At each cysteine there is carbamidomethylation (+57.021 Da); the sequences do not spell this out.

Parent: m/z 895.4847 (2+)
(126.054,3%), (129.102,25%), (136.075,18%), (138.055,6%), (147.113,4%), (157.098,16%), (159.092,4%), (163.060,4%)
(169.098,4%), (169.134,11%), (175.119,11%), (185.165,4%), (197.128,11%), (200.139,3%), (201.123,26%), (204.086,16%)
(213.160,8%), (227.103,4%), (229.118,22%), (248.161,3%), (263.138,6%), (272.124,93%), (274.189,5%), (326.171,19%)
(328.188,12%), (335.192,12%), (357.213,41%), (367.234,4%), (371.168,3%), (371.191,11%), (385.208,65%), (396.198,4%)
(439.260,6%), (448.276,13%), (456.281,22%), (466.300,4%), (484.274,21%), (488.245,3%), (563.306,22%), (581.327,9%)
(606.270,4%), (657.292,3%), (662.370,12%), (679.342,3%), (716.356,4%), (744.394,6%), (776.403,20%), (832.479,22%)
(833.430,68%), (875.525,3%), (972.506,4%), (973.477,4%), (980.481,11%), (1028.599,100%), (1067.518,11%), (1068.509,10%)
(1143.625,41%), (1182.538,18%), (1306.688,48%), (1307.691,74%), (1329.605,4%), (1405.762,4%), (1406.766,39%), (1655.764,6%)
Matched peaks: 129.102 a2 | 136.075 imm(Y) | 147.113 y1 | 157.098 b2 | 169.134 internal PV-CO | 185.165 internal IV-CO | 197.128 internal PV | 201.123 internal LS | 213.160 internal IV | 229.118 internal DI | 248.161 y2 | 263.138 internal VY | 272.124 b3 | 328.188 internal VDI | 335.192 y3 | 357.213 a4 | 367.234 internal PVGL | 385.208 b4 | 448.276 y4 | 456.281 a5 | 466.300 internal PVGLV | 484.274 b5 | 563.306 y5 | 581.327 internal PVGLVD | 662.370 y6 | 832.479 y8 | 1028.599 y10 | 1143.625 y11 | 1306.688 y12 | 1307.691 y12 13C | 1405.762 y13
Proposed peptide: GVDIVYDPVGLVDLSTK
Estimated confidence: 99%
Runners-up: -
Modified residues: none | Chemical formula: C81H132N18O27 | Theoretical neutral mass: 1788.9509 Da | Mass error: +2.2 ppm | Explained intensity: 70% | Cleavages seen: 13 of 16 | Protein: Enoyl reductase (ER) domain-containing protein (SMACR_01624, A0A8S9A326) | Taxon: Sordaria macrospora | Precursor neutral mass: 1788.955 Da | Residues whose order the peaks leave open: G1-V2, P8-V9, G10-L11

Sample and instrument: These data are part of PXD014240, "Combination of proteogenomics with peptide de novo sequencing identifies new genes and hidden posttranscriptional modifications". Source species: Sordaria macrospora. The sample: strain: R19027 (wild type); genotype: wild type; genome: PRJNA391581; material: mycelium; time: 7 days; medium: BMM liquid medium; method: trypsin digestion, pH 8. The enzyme used for digestion was trypsin.